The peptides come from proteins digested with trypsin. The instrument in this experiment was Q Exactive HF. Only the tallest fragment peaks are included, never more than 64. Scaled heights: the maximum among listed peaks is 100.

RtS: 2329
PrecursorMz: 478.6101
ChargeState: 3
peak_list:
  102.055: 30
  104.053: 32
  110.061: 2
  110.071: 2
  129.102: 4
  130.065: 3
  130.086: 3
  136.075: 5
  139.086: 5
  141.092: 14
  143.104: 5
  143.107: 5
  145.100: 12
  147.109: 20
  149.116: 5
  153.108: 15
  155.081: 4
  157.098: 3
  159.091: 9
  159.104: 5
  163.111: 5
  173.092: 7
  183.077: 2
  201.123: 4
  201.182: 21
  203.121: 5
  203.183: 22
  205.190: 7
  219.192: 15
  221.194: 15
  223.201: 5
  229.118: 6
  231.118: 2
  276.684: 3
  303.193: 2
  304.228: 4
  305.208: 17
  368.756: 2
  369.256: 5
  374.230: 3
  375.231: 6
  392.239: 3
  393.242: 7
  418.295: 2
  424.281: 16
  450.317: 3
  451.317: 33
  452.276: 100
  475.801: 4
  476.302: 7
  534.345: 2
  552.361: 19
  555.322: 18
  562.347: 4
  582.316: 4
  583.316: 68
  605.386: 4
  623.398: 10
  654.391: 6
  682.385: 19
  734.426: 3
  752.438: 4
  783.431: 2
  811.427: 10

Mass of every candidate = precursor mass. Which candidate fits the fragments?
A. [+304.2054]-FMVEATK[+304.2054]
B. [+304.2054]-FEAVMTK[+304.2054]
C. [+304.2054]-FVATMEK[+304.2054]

A = [+304.2054]-FMVEATK[+304.2054]. b and y ions matched in the spectrum: 9 for A, 4 for B and 2 for C.

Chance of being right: 99%
Fragment matches:
- E immonium, 102.055
- M immonium, 104.053
- int(AT-H2O), 155.081
- int(AT), 173.092
- int(VE-CO), 201.123
- int(VE), 229.118
- y2^2, 276.684
- y3-H2O^2, 303.193
- intact tag, 305.208
- a1, 424.281
- y1, 451.317
- b1, 452.276
- y2-H2O, 534.345
- y2, 552.361
- a2, 555.322
- b2, 583.316
- y3-H2O, 605.386
- y3, 623.398
- a3, 654.391
- b3, 682.385
- y4-H2O, 734.426
- y4, 752.438
- a4, 783.431
- b4, 811.427